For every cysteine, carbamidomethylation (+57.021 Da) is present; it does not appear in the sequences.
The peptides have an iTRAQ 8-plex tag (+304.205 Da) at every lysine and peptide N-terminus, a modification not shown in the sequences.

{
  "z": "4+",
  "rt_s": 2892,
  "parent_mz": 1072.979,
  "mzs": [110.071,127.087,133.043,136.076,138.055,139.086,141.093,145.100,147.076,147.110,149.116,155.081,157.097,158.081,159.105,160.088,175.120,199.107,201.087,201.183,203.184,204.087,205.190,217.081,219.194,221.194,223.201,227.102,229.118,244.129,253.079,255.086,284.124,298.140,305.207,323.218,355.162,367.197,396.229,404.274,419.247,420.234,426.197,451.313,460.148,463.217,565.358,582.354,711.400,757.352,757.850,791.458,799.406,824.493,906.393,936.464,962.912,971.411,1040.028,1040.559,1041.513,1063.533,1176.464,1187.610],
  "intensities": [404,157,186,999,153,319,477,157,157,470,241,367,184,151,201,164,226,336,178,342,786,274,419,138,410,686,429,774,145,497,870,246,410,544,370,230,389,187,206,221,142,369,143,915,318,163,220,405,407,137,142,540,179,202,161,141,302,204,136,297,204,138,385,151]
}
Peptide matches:
- NWGHHW(ox)NEN(deam)GASDN(deam)PCSDIYAGPEAFSEIEMK (prob. 0.35)
- NWGHHWNEN(deam)GASDN(deam)P(ox)CSDIYAGPEAFSEIEMK (prob. 0.05)
- NWGHHWNEN(deam)GASDN(deam)PCSDIYAGP(ox)EAFSEIEMK (prob. 0.05)
Measured neutral mass: 4287.887 Da
Fragment matches (best match):
y1 +K: 451.313
y2 +M: 582.354
y3 +E: 711.400
y4 +I: 824.493
y6 +SE: 1040.559
y7 +F: 1187.610
b1 +N: 419.247
b4 +WGH: 799.406
b5 +H: 936.464
b14++: 971.411
b14-NH3++: 962.912
int(GPE): 284.124
int(PEA): 298.140
int(N(deam)PCS): 460.148
int(DIYA): 463.217
immonium H: 110.071
immonium C(cam): 133.043
immonium Y: 136.076

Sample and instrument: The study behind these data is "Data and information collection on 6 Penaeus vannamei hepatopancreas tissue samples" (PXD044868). The sample was obtained from Penaeus vannamei. Sample details: material: hepatopancreas; treatment: white spot syndrome virus infection; time: 12 h post infection. Cleavage enzyme: trypsin. Which instrument? Q Exactive HF.